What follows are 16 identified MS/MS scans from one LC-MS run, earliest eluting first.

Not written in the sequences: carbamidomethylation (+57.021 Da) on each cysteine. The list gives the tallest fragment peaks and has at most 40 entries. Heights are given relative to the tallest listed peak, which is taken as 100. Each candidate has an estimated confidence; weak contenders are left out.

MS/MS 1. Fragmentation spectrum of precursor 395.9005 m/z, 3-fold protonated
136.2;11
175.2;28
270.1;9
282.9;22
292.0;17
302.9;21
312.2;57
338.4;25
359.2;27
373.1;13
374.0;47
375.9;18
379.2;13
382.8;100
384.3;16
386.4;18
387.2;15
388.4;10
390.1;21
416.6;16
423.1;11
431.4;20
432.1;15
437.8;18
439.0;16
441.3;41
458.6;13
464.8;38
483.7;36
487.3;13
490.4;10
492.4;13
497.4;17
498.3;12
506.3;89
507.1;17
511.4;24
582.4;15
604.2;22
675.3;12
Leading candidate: IRLKAYEHR [high, 99%]
Calculated mass: 1184.6778 Da | Source protein: Small ribosomal subunit protein uS10 (rpsJ, A0A2T5IPA1) | Organism: Trichococcus patagoniensis
Peak assignments: 136.2 -> imm(Y), 175.2 -> y1, 270.1 -> b2, 282.9 -> b5-H2O^2+, 292.0 -> b5^2+, 302.9 -> y4^2+, 312.2 -> y2, 338.4 -> y5^2+, 390.1 -> parent-H2O^3+, 437.8 -> b7^2+, 441.3 -> y3, 497.4 -> b8-H2O^2+, 506.3 -> b8^2+, 511.4 -> b4, 582.4 -> b5, 675.3 -> y5

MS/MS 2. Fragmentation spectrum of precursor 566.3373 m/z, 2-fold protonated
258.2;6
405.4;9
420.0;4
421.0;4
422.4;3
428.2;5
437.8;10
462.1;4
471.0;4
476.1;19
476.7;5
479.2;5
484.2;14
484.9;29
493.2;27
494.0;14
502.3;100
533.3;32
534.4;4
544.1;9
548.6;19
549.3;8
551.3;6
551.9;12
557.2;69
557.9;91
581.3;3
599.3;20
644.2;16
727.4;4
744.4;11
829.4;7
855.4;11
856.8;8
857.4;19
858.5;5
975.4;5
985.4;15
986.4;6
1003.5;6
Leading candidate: RTFKPNLQK [high, 99%]
Calculated mass: 1130.6560 Da | Source protein: Large ribosomal subunit protein bL28 (rpmB, A0A2T5IAH3) | Organism: Trichococcus patagoniensis
Peak assignments: 405.4 -> b3, 437.8 -> y7^2+, 479.2 -> y8-H2O^2+, 484.2 -> y4-H2O or b8-H2O^2+, 493.2 -> b8^2+, 502.3 -> y4, 533.3 -> b4, 534.4 -> b4 isotope, 557.2 -> parent-H2O^2+, 581.3 -> y5-H2O, 599.3 -> y5, 744.4 -> b6, 857.4 -> b7, 858.5 -> b7 isotope, 975.4 -> y8

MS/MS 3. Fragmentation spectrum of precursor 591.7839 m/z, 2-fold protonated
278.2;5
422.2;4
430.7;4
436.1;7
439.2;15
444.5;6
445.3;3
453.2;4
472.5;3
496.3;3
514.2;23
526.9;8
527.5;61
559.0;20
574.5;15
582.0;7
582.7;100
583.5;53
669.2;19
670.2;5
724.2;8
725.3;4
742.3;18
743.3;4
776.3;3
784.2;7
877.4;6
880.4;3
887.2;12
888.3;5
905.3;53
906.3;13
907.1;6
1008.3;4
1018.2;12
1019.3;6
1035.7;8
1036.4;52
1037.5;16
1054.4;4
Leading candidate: ELRDNNYMK [high, 99%]
Calculated mass: 1181.5499 Da | Source protein: Large ribosomal subunit protein uL14 (rplN, A0A2T5IP84) | Organism: Trichococcus patagoniensis
Peak assignments: 453.2 -> b7^2+, 496.3 -> b4-H2O, 514.2 -> b4, 527.5 -> y8^2+, 582.7 -> parent-H2O^2+, 669.2 -> y5, 670.2 -> y5 isotope, 724.2 -> b6-H2O, 742.3 -> b6, 743.3 -> b6 isotope, 784.2 -> y6, 877.4 -> a7, 905.3 -> b7, 906.3 -> b7 isotope, 1008.3 -> a8, 1036.4 -> b8, 1037.5 -> b8 isotope

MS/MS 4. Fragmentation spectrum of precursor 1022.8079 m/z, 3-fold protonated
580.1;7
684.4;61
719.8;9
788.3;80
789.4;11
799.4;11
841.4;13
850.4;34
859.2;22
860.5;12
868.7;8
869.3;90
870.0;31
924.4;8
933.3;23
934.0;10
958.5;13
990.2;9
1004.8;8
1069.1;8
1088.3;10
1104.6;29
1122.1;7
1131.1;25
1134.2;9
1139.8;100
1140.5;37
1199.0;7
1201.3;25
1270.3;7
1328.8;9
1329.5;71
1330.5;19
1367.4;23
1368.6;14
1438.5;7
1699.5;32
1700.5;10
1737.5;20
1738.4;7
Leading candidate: KAEQAAAESSDIQPSDAPPNEAAPGKEDNE [fairly high, 90%]
Calculated mass: 3065.3698 Da | Source protein: Transcriptional repressor NrdR (nrdR, A0A2T5IQZ1) | Organism: Trichococcus patagoniensis
Peak assignments: 684.4 -> y13^2+, 719.8 -> y14^2+, 788.3 -> y7, 789.4 -> y7 isotope, 799.4 -> b8, 841.4 -> b17-H2O^2+ or y8-H2O, 850.4 -> b17^2+, 859.2 -> y8, 860.5 -> y17-H2O^2+ or y17-NH3^2+, 869.3 -> y17^2+, 924.4 -> y18-H2O^2+, 933.3 -> y18^2+, 990.2 -> y19^2+, 1004.8 -> b20^2+, 1069.1 -> b21^2+, 1088.3 -> b11, 1104.6 -> b22^2+, 1131.1 -> b23-H2O^2+, 1134.2 -> y22^2+, 1139.8 -> b23^2+, 1199.0 -> y23^2+, 1201.3 -> b12, 1329.5 -> b13, 1330.5 -> b13 isotope, 1367.4 -> y13, 1368.6 -> y13 isotope, 1438.5 -> y14, 1699.5 -> b17, 1700.5 -> b17 isotope, 1737.5 -> y17, 1738.4 -> y17 isotope

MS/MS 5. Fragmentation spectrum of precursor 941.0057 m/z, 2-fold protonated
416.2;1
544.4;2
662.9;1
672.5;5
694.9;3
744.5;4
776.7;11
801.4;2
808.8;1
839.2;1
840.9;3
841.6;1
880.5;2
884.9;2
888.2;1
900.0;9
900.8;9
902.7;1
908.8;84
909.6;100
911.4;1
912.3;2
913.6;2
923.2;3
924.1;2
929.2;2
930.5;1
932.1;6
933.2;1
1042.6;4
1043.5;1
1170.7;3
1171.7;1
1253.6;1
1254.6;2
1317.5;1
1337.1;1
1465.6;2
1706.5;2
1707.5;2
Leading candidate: LSEYAM(+15.99)QLQEKQKLR [fairly high, 90%]
Calculated mass: 1879.9826 Da | Source protein: Small ribosomal subunit protein uS4 (rpsD, A0A2T5IR70) | Organism: Trichococcus patagoniensis
Peak assignments: 416.2 -> y3, 544.4 -> y4, 672.5 -> y5, 694.9 -> y11^2+, 776.7 -> y12^2+, 801.4 -> y6, 840.9 -> y13^2+, 932.1 -> parent-H2O^2+, 1042.6 -> y8, 1043.5 -> y8 isotope, 1170.7 -> y9, 1171.7 -> y9 isotope

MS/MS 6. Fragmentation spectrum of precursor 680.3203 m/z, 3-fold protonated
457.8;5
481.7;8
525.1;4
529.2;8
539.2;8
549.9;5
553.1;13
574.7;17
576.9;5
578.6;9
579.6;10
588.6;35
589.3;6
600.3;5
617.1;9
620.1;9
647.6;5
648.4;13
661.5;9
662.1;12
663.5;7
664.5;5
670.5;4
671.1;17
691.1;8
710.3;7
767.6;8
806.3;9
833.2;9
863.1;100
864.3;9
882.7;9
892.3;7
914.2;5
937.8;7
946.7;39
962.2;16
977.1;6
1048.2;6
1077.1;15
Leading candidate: AKEAEAAGADYVGDADMVQK [high, 99%]
Calculated mass: 2037.9313 Da | Source protein: Large ribosomal subunit protein uL1 (rplA, A0A2T5IJB3) | Organism: Trichococcus patagoniensis
Peak assignments: 457.8 -> b10^2+, 481.7 -> y9^2+, 529.2 -> b5, 539.2 -> b11^2+, 579.6 -> b12-H2O^2+, 588.6 -> b12^2+, 617.1 -> b13^2+, 620.1 -> y5, 671.1 -> b7, 691.1 -> y6, 767.6 -> b16^2+, 806.3 -> y7, 833.2 -> b17^2+, 863.1 -> y8, 882.7 -> b18^2+, 914.2 -> b10, 937.8 -> b19-H2O^2+, 946.7 -> b19^2+, 962.2 -> y9, 1077.1 -> b11

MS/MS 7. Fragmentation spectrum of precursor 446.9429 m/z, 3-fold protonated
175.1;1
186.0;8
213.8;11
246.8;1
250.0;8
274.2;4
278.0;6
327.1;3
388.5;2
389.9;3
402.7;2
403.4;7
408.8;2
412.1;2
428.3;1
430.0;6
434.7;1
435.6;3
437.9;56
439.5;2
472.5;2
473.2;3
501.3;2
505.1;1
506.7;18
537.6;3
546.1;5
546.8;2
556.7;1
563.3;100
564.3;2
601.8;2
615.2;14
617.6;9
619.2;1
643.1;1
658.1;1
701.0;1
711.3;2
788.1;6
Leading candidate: NVILIKGNVPGSK [fairly high, 90%]
Calculated mass: 1337.8031 Da | Source protein: Large ribosomal subunit protein uL3 (rplC, A0A2T5IPA3) | Organism: Trichococcus patagoniensis
Peak assignments: 186.0 -> a2, 213.8 -> b2, 327.1 -> b3, 506.7 -> y10^2+, 563.3 -> y11^2+

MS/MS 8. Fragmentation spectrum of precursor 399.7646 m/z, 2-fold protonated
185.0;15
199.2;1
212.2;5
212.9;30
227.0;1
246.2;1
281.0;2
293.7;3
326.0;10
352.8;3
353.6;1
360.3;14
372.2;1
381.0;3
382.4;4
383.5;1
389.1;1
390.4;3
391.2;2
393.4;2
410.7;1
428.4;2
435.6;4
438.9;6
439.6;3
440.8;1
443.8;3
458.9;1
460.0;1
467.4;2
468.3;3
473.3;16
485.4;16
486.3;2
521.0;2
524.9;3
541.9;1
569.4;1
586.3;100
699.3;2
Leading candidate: VILLNAR [high, 99%]
Calculated mass: 797.5123 Da | Source protein: FMN dependent NADH:quinone oxidoreductase (azoR, A0A2T5IQF3) | Organism: Trichococcus patagoniensis
Peak assignments: 185.0 -> a2, 212.9 -> b2, 293.7 -> y5^2+, 326.0 -> b3, 360.3 -> y3, 473.3 -> y4, 586.3 -> y5, 699.3 -> y6

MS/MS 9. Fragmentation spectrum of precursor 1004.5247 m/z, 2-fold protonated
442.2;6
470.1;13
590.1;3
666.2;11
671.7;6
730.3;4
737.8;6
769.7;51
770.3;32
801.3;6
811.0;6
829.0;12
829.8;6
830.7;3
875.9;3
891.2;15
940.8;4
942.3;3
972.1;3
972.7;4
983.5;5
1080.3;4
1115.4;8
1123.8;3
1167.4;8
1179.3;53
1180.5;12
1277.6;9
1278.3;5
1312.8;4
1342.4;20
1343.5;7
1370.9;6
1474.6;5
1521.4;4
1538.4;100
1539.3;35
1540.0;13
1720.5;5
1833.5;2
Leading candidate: ILSGVPVYPM(+15.99)SDM(+15.99)VAQLR [fairly high, 90%]
Calculated mass: 2007.0169 Da | Source protein: Redox-sensing transcriptional repressor Rex (rex, A0A2T5IQ21) | Organism: Trichococcus patagoniensis
Peak assignments: 442.2 -> a5, 470.1 -> b5, 590.1 -> y10^2+, 666.2 -> b7, 671.7 -> y11^2+, 769.7 -> y13^2+, 801.3 -> a8, 829.0 -> b8, 891.2 -> y16^2+, 1179.3 -> y10, 1180.5 -> y10 isotope, 1342.4 -> y11, 1343.5 -> y11 isotope, 1538.4 -> y13, 1539.3 -> y13 isotope, 1720.5 -> b16, 1833.5 -> b17

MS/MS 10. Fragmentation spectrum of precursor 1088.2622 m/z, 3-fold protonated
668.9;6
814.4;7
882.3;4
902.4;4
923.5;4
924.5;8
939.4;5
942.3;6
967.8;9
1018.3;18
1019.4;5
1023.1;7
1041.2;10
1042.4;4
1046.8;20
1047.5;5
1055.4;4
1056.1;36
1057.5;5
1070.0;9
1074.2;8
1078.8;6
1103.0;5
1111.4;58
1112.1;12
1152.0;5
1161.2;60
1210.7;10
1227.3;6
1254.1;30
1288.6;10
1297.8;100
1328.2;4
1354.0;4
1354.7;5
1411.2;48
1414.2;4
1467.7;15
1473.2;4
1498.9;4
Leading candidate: AGSIINISSVVGETGNTGQANYAASKAGIIGLTK [fairly high, 90%]
Calculated mass: 3261.7205 Da | Source protein: 3-oxoacyl-[acyl-carrier-protein] reductase (C8U37_10975, A0A2T5IKF3) | Organism: Trichococcus patagoniensis
Peak assignments: 939.4 -> y19^2+, 942.3 -> b10, 967.8 -> y20^2+, 1018.3 -> y21^2+, 1041.2 -> b11, 1042.4 -> b11 isotope, 1111.4 -> y23^2+, 1152.0 -> y24-H2O^2+, 1161.2 -> y24^2+, 1210.7 -> y25^2+, 1227.3 -> b13, 1254.1 -> y26^2+, 1288.6 -> y27-H2O^2+, 1297.8 -> y27^2+, 1354.0 -> y28^2+, 1411.2 -> y29^2+, 1467.7 -> y30^2+

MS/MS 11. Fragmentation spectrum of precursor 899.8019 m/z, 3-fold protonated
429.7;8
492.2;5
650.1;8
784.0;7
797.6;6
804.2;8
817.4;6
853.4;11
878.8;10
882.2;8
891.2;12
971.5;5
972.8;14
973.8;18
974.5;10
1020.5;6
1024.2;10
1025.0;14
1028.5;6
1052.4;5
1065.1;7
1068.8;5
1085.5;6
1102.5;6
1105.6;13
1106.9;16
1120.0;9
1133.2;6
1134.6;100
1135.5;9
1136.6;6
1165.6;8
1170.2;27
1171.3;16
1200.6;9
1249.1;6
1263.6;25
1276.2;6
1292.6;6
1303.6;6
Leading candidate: TADAAGYTGVILGEGSVDLYNDKVLR [fairly high, 90%]
Calculated mass: 2696.3657 Da | Source protein: TrmH family RNA methyltransferase (C8U37_109137, A0A2T5IKM4) | Organism: Trichococcus patagoniensis
Peak assignments: 650.1 -> b7, 804.2 -> y23^3+, 973.8 -> y18^2+, 1025.0 -> y19^2+, 1134.6 -> y21^2+, 1170.2 -> y22^2+, 1263.6 -> y24^2+, 1303.6 -> y11-H2O

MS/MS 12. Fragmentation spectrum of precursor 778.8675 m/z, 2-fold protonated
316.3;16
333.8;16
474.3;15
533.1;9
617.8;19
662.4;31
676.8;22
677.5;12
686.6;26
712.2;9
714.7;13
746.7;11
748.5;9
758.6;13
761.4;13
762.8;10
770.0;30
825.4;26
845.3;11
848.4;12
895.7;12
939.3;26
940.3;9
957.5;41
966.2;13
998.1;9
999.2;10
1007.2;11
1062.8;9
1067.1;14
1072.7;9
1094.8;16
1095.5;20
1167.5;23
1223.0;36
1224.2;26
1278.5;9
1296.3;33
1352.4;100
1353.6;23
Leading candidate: LFEDLNYEAKEW [high, 99%]
Calculated mass: 1555.7195 Da | Source protein: Pseudouridine synthase (C8U37_11830, A0A2T5IEI8) | Organism: Trichococcus patagoniensis
Peak assignments: 533.1 -> y4, 662.4 -> y5, 676.8 -> b11^2+, 770.0 -> parent-H2O^2+, 825.4 -> y6, 939.3 -> y7, 940.3 -> y7 isotope, 1095.5 -> b9, 1167.5 -> y9, 1278.5 -> y10-H2O, 1296.3 -> y10, 1352.4 -> b11, 1353.6 -> b11 isotope

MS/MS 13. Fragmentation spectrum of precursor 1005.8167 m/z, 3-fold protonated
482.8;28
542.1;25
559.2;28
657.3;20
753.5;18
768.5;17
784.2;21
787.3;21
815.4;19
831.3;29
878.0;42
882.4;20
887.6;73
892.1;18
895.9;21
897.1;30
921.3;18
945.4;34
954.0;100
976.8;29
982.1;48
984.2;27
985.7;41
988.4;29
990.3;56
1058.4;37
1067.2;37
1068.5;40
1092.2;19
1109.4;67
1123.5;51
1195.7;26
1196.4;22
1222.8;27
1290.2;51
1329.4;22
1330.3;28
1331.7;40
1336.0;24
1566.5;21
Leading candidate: IEINQEADHVNTSDINLGGLEQGMFDR [fairly high, 90%]
Calculated mass: 3014.4040 Da | Source protein: Uncharacterized protein (C8U37_10779, A0A2T5ILL4) | Organism: Trichococcus patagoniensis
Peak assignments: 753.5 -> y6, 784.2 -> b14^2+, 831.3 -> b15-H2O^2+, 882.4 -> y7, 887.6 -> y24^3+, 954.0 -> b17^2+, 1058.4 -> b20-H2O^2+, 1109.4 -> y10 or y20^2+, 1196.4 -> b22^2+, 1222.8 -> y11, 1290.2 -> b24^2+, 1566.5 -> b14

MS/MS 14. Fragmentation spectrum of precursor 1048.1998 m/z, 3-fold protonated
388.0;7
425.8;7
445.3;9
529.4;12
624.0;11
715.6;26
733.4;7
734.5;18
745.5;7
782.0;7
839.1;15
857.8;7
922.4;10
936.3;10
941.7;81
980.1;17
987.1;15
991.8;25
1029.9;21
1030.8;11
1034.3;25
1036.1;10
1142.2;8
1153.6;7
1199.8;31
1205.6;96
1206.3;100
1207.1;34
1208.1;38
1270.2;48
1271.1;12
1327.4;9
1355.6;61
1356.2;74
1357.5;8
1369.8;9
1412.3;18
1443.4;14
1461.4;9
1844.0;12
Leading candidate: GFDIGNEPNLIEENIEADENALEIVRTK [fairly high, 90%]
Calculated mass: 3141.5466 Da | Source protein: Ribosome hibernation promoting factor (hpf, A0A2T5IMJ6) | Organism: Trichococcus patagoniensis
Peak assignments: 529.4 -> b10^2+, 733.4 -> b7, 745.5 -> y6, 857.8 -> y15^2+, 922.4 -> y16^2+, 980.1 -> y26^3+, 987.1 -> y17^2+, 1153.6 -> b11-NH3, 1199.8 -> b22^2+, 1205.6 -> y21^2+, 1270.2 -> y22^2+, 1327.4 -> y23^2+, 1355.6 -> y24^2+, 1412.3 -> y25^2+, 1844.0 -> y16

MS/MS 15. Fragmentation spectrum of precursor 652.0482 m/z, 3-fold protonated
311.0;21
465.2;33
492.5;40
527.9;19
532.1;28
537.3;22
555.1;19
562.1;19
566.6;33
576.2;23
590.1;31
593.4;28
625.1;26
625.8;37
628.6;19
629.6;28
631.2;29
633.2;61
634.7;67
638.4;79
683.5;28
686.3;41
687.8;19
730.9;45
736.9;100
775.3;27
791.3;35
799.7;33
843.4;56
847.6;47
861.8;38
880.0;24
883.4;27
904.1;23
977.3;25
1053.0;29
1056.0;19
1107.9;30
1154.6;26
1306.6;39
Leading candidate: M(+15.99)VAAICIAPVILANAGLLK [fairly high, 90%]
Calculated mass: 1953.1155 Da | Source protein: Protease I (C8U37_109108, A0A2T5IKJ5) | Organism: Trichococcus patagoniensis
Peak assignments: 555.1 -> y11^2+, 590.1 -> y12^2+, 625.8 -> b12-H2O^2+, 634.7 -> b12^2+, 686.3 -> y7, 775.3 -> b7, 791.3 -> b16^2+, 799.7 -> y8, 904.1 -> y18^2+

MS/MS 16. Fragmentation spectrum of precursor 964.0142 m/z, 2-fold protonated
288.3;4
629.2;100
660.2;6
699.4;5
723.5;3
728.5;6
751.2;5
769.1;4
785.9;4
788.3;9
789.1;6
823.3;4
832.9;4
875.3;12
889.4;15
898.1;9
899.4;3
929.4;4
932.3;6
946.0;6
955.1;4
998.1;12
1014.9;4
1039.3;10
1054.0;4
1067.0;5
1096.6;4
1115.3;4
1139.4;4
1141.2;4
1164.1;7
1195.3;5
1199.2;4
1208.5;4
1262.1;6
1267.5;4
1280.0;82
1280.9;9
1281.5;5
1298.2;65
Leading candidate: TIEELLADLNSVPEDIR [fairly high, 90%]
Calculated mass: 1925.9946 Da | Source protein: Superoxide dismutase (C8U37_1074, A0A2T5ILD0) | Organism: Trichococcus patagoniensis
Peak assignments: 288.3 -> y2, 629.2 -> y5, 699.4 -> b6, 728.5 -> y6, 929.4 -> y8, 955.1 -> parent-H2O^2+, 1139.4 -> y10-H2O, 1281.5 -> b12-NH3

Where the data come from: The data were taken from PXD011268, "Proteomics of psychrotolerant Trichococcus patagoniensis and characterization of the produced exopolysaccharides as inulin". The sample analysed here came from Trichococcus patagoniensis. The study examines cold adaptation in the psychrotolerant bacterium Trichococcus patagoniensis, which grows best at 30 °C but can grow below 0 °C and produces exopolysaccharide in the cold. Proteomes of cells grown at 0 °C and 30 °C were compared in quadruplicate cultures. Each sample was split into 4 gel slices, and the exopolysaccharide was characterised. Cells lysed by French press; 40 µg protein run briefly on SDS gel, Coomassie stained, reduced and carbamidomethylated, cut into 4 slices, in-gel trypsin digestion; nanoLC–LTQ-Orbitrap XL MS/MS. The sample: strain: DSM 18806T; material: cells; treatment: growth at 0 °C; extract: French press lysate, in-gel tryptic digest; fraction: gel slice d. The digest was prepared with trypsin. Fragmentation method: CID. Fragment tolerance: 0.5 m/z.